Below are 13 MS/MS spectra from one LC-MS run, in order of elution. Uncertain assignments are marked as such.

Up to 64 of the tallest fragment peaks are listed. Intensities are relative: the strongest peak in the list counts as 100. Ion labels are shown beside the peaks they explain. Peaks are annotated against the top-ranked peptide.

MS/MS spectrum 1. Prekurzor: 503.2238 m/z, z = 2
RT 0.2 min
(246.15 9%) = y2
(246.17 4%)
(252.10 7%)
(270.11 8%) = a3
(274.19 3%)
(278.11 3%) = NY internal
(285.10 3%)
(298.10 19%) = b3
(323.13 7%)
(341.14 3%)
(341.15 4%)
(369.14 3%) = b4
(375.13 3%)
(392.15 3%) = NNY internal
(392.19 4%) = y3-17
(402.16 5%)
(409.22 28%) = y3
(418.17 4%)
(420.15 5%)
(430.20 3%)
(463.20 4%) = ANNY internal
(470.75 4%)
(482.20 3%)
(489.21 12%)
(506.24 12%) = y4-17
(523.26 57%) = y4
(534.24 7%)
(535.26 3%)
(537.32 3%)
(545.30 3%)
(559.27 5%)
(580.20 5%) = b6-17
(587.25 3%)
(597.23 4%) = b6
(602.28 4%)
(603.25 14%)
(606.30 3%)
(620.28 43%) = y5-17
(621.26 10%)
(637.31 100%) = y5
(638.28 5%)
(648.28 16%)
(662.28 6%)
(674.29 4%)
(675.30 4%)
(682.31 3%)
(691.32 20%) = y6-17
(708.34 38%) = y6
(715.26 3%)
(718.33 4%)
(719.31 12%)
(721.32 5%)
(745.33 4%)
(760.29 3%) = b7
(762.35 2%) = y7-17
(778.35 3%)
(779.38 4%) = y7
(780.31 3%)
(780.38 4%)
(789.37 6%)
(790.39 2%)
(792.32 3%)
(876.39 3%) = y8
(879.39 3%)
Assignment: ED[Dehydrated]AANNYAR [0.65]; alternatively E[Dehydrated]DAANNYAR [0.25]
Too few site-determining ions to place the modification firmly.

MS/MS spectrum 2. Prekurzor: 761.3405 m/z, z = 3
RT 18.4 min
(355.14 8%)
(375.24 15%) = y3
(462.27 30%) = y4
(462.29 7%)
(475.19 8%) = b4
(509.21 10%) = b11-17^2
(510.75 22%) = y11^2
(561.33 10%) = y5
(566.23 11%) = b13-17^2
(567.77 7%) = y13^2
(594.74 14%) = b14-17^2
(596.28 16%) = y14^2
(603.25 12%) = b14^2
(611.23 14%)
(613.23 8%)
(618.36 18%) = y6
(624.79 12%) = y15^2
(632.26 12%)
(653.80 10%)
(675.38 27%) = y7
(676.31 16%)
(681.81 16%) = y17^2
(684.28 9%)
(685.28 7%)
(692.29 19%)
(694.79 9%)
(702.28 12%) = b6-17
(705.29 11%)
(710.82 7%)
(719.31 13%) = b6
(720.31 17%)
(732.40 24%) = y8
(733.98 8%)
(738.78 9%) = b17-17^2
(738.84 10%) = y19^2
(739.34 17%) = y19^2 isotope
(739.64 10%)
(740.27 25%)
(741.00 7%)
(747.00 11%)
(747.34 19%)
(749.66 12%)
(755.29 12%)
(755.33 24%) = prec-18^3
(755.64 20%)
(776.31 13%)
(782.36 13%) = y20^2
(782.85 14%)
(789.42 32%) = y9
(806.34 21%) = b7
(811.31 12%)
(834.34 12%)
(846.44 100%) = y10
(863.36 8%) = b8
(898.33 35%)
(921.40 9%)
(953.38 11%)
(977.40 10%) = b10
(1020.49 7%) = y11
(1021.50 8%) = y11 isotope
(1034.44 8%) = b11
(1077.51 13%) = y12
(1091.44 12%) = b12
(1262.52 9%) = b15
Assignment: HYSSSR[Deamidated]SGGGGGGGGC[Propionamide]GGGGGVSSLR [0.90]
Theoretical neutral mass: 2280.9890 Da | Organism: Homo sapiens

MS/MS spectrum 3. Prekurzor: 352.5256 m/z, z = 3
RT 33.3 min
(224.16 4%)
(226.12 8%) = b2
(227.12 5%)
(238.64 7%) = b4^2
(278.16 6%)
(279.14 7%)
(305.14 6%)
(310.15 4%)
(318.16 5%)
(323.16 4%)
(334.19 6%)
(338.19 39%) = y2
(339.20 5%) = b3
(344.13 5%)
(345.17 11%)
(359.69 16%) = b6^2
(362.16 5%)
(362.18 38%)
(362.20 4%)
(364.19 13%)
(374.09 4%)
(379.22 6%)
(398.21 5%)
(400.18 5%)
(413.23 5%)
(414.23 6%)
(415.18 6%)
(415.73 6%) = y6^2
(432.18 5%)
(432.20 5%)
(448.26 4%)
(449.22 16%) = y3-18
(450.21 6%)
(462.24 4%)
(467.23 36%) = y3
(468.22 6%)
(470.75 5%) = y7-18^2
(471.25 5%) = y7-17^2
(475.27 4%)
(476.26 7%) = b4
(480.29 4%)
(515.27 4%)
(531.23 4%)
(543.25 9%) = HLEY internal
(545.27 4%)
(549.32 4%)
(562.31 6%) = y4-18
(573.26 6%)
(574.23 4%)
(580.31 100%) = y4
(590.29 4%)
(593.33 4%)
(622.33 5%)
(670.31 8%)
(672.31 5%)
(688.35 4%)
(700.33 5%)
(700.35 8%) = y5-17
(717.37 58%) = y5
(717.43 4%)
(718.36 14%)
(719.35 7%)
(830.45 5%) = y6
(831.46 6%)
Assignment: PQLHLEYR [0.95]
Theoretical neutral mass: 1054.5560 Da

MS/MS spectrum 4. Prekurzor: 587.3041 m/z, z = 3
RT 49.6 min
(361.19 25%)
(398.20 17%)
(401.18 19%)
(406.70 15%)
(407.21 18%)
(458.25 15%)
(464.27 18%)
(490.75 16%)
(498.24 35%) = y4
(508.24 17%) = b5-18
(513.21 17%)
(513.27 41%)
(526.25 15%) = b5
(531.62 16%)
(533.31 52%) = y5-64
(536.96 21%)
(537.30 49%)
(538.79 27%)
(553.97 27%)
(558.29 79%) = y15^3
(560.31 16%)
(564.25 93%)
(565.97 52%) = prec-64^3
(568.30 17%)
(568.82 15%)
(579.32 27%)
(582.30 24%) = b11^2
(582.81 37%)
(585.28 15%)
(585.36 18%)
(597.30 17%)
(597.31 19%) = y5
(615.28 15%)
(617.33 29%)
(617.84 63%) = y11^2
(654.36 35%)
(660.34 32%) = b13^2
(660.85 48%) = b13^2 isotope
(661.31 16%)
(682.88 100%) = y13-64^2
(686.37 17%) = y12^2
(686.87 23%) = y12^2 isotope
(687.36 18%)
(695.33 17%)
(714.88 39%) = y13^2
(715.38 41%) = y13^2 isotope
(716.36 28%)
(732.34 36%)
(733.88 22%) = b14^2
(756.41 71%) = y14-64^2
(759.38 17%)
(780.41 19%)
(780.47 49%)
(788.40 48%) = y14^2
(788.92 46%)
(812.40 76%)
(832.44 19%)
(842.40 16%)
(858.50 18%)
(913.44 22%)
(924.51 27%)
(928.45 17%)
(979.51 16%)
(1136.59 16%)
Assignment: SPFGHGLRPVDVGFM[Oxidation]K [0.99]
Theoretical neutral mass: 1758.8876 Da | Organism: Homo sapiens

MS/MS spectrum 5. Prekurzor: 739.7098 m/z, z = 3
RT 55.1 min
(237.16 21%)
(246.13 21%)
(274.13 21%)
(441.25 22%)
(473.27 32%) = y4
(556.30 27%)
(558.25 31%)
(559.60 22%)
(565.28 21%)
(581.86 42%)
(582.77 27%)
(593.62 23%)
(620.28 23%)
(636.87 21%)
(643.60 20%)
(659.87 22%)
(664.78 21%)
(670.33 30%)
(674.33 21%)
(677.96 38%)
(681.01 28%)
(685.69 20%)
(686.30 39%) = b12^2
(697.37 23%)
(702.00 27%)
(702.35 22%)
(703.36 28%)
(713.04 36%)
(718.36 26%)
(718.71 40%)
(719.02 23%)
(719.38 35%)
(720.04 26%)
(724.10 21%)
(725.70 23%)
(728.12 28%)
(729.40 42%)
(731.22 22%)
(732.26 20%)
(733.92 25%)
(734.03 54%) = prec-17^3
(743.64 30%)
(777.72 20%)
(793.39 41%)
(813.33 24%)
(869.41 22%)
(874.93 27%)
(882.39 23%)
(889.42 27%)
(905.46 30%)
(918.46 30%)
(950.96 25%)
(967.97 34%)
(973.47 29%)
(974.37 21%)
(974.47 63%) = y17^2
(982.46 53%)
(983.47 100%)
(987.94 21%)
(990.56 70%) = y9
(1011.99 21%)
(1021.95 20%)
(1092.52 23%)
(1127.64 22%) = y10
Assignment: [Formyl]-LKGEMM[Oxidation]DLQHGSLFLQTPK [0.20]; alternatively [Formyl]-LKGEM[Oxidation]MDLQHGSLFLQTPK [0.15]
Too few site-determining ions to place the modification firmly.

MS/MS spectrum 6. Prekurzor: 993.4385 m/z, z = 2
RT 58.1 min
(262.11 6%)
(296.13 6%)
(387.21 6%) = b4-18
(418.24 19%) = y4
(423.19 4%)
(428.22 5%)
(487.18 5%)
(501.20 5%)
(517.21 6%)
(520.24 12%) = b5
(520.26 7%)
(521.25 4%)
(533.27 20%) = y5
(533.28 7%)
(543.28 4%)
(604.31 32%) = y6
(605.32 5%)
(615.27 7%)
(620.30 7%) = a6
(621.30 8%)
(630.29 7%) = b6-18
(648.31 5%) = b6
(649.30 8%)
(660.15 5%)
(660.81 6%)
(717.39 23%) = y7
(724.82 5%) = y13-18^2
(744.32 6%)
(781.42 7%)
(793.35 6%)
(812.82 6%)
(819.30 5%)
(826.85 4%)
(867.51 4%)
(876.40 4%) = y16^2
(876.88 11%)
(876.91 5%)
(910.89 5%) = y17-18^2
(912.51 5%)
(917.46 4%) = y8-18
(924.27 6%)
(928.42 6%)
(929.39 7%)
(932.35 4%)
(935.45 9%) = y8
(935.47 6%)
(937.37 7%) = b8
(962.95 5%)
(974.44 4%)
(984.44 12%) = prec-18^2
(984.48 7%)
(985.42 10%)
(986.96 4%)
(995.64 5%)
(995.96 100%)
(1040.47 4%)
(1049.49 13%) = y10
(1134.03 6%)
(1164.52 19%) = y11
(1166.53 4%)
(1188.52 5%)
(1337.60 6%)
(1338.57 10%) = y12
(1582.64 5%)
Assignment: FSGLDQC[Propionamide]DGGW[Dioxidation]LADGSVR [0.90]
Theoretical neutral mass: 1984.8585 Da | Organism: Homo sapiens

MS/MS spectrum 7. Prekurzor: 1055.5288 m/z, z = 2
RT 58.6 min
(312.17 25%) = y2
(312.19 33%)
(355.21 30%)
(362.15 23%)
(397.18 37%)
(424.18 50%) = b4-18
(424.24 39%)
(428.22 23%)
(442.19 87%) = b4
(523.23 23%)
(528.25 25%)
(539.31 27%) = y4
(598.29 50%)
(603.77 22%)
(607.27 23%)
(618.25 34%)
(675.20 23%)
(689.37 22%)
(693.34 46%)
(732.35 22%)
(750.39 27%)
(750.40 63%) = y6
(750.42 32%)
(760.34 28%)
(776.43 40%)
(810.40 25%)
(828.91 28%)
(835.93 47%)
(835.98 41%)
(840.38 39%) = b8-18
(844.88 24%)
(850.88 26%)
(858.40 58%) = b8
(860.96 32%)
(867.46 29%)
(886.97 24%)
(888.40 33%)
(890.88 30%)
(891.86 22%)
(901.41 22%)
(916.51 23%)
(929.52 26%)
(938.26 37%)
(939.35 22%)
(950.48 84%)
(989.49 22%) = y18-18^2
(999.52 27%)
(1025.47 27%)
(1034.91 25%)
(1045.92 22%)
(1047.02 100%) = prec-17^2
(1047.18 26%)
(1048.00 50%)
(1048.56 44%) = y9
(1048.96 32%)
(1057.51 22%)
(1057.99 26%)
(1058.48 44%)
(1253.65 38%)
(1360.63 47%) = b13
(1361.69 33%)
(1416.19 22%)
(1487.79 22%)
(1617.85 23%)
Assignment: NPETPGYVGFANLPNQVHR [0.40]

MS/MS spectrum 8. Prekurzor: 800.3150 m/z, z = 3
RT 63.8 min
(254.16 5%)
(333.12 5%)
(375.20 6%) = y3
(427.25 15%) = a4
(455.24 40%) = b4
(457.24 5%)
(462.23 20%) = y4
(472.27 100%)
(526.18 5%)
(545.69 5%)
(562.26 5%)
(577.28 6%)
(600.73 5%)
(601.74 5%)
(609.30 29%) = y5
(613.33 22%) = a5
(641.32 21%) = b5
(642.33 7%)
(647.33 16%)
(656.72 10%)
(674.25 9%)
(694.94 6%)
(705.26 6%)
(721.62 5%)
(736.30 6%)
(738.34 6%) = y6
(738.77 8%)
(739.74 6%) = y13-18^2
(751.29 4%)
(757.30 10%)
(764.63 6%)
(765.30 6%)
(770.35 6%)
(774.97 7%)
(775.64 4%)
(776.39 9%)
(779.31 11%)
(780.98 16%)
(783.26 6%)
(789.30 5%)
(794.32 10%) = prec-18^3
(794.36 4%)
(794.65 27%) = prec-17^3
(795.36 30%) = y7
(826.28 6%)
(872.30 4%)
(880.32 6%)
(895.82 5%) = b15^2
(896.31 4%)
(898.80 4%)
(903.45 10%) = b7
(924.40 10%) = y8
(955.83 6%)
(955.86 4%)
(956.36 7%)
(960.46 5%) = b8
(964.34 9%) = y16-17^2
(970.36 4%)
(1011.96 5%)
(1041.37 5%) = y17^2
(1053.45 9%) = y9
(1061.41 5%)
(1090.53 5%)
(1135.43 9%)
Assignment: AFVHWYVGEGM[Oxidation]EEGEFSEAR with an iron(III) ion in place of three protons (+52.911 Da) (unlocalised) [0.90]

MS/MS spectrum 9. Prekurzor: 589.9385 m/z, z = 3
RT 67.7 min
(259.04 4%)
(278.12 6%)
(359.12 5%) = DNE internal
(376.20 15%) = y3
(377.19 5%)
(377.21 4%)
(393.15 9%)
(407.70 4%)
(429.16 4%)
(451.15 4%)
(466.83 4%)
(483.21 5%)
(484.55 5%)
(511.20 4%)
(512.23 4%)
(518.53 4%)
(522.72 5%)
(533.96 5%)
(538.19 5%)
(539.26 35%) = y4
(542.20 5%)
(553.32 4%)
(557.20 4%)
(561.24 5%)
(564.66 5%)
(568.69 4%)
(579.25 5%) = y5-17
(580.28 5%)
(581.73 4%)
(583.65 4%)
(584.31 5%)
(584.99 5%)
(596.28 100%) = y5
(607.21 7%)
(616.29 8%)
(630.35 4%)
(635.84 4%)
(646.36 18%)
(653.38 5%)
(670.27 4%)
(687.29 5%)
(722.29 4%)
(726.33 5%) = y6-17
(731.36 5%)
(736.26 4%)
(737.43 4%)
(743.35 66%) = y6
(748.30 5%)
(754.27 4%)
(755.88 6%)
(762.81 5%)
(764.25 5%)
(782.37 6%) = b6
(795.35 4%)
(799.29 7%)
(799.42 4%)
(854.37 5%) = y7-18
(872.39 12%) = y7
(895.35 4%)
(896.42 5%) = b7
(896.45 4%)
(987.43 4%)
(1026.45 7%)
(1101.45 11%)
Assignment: LISW[Trp->Kynurenin]YDNEFGYSNR [0.80]

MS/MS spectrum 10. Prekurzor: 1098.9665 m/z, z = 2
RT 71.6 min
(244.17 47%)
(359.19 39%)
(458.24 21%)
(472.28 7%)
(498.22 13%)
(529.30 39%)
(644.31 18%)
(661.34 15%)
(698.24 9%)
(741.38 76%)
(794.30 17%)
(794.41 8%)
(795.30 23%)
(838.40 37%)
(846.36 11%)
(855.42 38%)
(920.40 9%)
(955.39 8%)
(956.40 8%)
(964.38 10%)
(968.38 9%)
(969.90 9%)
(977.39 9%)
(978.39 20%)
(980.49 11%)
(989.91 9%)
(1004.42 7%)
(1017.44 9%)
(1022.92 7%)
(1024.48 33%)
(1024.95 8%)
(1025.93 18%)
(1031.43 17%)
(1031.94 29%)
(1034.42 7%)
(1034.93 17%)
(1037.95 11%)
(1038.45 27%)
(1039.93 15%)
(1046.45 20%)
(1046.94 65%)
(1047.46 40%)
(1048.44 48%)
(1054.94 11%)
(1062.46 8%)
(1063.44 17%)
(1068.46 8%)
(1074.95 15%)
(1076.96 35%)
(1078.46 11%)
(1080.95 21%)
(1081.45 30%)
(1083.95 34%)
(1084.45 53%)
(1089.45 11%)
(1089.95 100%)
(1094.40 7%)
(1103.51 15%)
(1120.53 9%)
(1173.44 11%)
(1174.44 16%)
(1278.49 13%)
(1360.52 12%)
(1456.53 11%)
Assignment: none found

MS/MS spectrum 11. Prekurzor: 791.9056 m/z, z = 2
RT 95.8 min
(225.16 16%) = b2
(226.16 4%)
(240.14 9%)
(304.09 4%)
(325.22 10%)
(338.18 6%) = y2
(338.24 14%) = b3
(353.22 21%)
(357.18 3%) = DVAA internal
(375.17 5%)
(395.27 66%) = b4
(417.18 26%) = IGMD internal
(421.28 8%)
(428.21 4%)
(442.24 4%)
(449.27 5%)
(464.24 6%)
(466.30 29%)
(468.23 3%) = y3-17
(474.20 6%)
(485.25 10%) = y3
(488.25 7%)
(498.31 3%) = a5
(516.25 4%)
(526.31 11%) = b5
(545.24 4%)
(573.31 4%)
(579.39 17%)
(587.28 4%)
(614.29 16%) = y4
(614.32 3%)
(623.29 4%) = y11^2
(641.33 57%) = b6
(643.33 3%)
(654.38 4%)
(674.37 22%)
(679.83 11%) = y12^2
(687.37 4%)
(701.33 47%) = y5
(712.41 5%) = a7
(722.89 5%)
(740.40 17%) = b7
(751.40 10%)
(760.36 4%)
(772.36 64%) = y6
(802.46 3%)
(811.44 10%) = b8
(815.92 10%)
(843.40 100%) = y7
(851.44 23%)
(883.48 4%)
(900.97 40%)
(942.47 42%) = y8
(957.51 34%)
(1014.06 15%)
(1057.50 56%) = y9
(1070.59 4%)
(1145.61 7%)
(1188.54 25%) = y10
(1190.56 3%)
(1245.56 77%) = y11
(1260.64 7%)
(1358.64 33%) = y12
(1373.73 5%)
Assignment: [Delta:H(2)C(2)]-VVIGMDVAASEFYR [0.90]
Theoretical neutral mass: 1581.7861 Da | Organism: Homo sapiens

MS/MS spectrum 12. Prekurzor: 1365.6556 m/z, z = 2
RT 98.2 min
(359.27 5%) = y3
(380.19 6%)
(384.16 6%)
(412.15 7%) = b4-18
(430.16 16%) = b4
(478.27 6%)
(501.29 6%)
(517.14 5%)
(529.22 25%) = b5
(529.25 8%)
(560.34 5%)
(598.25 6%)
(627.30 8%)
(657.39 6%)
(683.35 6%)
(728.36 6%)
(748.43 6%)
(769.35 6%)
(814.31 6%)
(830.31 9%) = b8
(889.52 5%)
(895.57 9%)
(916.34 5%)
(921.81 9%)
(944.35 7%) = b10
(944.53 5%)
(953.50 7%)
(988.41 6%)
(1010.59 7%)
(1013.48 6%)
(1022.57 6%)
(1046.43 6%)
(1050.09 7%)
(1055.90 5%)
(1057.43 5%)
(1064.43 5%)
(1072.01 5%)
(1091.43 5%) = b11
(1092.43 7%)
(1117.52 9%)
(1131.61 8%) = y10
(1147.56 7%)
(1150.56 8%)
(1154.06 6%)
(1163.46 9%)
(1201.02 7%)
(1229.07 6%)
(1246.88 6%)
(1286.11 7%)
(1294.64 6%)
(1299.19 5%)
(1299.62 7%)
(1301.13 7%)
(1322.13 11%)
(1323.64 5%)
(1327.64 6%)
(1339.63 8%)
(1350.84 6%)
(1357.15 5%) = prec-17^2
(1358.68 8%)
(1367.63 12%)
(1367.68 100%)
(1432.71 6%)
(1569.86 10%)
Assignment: [Formyl]-DATNVGDEGGFAPNILENSEALELVK [0.40]

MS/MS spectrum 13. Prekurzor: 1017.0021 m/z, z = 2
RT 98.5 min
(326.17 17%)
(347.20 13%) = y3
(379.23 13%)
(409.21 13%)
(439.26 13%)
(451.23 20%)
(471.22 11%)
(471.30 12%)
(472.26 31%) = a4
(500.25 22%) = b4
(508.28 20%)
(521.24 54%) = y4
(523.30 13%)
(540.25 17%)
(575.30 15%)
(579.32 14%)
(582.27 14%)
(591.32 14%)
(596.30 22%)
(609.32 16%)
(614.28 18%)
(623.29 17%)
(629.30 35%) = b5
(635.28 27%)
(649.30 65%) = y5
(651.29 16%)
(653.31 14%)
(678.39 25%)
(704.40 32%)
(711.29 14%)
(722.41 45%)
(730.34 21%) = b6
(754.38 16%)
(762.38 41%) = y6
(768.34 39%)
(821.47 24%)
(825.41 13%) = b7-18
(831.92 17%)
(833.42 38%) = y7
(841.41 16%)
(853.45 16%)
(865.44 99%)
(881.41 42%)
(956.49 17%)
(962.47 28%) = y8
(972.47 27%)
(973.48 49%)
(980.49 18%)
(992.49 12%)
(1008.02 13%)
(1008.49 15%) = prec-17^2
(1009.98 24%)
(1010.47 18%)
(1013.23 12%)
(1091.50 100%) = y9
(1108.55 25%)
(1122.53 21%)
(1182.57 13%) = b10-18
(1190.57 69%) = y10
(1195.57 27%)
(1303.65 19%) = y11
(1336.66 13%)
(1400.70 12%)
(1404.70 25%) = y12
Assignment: IC[Propionamide]P[Oxidation]VETLVEEAIQC[Propionamide]AEK [0.50]

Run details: Source organism: Homo sapiens. Experimental condition: material: cerebral cortex; clinical group: chronic traumatic encephalopathy; extract: sarkosyl-insoluble fraction. The peptides come from proteins digested with trypsin. The peptides were measured on timsTOF Pro.